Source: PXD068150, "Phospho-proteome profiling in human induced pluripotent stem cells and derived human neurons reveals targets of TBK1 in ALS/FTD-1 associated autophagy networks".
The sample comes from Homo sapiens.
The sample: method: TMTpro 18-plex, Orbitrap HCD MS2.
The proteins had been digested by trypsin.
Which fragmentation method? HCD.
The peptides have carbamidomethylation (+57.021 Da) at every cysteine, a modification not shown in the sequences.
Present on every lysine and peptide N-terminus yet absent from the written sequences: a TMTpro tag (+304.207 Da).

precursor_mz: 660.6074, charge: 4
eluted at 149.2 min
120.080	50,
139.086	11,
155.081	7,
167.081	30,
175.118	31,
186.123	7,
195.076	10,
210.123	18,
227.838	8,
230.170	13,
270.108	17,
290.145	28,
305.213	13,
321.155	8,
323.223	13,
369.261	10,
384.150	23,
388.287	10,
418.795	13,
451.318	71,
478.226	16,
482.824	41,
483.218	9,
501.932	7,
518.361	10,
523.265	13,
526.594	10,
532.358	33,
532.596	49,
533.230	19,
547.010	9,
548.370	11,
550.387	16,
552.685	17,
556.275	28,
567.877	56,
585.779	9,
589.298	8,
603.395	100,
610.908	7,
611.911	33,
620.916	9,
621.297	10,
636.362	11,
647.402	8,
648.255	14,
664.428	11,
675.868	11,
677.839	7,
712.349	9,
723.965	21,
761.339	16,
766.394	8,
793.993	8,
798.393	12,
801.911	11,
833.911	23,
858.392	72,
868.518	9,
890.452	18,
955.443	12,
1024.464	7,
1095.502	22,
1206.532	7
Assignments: 175.118 is y1+ +R, 290.145 is y2+ +D, 533.230 is y4+ +QD, 648.255 is y5+ +D, 761.339 is y6+ +L, 858.392 is y7+ +P, 955.443 is y8+ +P, 478.226 is y8++, 369.261 is b1++ +K, 418.795 is b2++ +V, 482.824 is b3++ +Q, 532.358 is b4++ +V, 567.877 is b5++ +A, 603.395 is b6++ +A, 723.965 is b8++ +LQ, 1024.464 is y9-H3PO4+, 1095.502 is y10-H3PO4+, 793.993 is b10-H3PO4++, 305.213 is tag ion
Suggested sequence: KVQVAALQAS(+79.97)PPLDQDDR [secure, 99%]
Molecular formula: C99[13C]14H190N27[15N]4O38P
Calculated monoisotopic mass: 2638.3977 Da
Matched intensity: 43%
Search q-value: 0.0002
Taxon: Homo sapiens
Precursor neutral mass: 2638.400 Da
Stretches of unproven order: L7-Q8, A9-S10, Q15-D16